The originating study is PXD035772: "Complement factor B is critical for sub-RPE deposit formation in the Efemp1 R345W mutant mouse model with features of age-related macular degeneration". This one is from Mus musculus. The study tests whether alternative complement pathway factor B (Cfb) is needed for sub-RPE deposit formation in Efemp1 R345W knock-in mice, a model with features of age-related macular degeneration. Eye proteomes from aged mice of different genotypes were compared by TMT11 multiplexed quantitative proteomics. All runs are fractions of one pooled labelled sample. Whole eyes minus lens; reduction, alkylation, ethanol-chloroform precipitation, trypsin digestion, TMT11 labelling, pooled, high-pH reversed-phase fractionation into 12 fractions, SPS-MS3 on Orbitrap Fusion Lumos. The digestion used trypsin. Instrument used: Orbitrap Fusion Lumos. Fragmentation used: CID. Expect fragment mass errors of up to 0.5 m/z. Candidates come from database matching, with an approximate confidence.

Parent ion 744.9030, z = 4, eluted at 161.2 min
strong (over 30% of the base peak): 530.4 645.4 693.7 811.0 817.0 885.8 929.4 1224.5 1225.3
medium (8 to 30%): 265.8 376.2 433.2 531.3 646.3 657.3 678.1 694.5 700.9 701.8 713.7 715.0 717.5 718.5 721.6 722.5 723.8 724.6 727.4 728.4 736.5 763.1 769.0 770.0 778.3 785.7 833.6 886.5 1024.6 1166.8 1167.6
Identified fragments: no assignments
Call: unidentified